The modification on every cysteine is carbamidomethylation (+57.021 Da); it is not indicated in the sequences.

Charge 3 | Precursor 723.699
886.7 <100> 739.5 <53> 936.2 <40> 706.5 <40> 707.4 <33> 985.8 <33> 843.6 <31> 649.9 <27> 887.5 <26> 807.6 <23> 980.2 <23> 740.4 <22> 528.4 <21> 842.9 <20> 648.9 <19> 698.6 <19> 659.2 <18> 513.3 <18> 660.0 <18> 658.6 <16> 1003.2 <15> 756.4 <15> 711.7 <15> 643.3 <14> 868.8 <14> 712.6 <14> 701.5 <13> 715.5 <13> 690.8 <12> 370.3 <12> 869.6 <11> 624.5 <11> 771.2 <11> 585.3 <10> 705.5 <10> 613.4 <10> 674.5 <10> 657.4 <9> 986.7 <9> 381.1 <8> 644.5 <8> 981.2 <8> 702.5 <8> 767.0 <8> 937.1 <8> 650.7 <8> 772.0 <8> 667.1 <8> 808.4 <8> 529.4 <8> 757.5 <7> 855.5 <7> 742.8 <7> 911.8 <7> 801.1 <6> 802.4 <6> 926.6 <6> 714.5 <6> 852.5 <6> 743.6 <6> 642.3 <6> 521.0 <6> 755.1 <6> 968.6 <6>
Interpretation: QAVVSAEATEAGEAVLDPFHK - firm
Modified residues: none
Monoisotopic mass: 2168.0750 Da
Bond coverage: 9 of 20
Protein match: S1 motif domain-containing protein (CHLRE_09g403182v5, A0A2K3DF59)
Protein positions: 765-785
Neutral mass: 2168.075 Da
Ions assigned: 381.1 [b4-NH3], 613.4 [b13-H2O(2+)], 643.3 [y5], 698.6 [b15-H2O(2+) or y13-H2O(2+)], 739.5 [b8-NH3 or y6-NH3], 742.8 [y14(2+)], 756.4 [y6 or b8], 807.6 [y15(2+)], 842.9 [y16(2+)], 855.5 [y7], 886.7 [y17(2+)], 926.6 [y8], 936.2 [y18(2+)], 968.6 [b10-H2O], 985.8 [y19(2+)], 1003.2 [b20-H2O(2+)]

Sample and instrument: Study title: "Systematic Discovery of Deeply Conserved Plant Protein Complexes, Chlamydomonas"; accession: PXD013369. Sample source (organism): Chlamydomonas reinhardtii. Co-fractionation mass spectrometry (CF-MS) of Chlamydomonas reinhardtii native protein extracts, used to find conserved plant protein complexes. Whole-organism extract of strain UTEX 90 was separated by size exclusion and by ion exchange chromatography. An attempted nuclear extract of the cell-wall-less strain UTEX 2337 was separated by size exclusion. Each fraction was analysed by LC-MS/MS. Enzymatic digestion was performed using trypsin. Fragment m/z values are accurate only to about 0.5.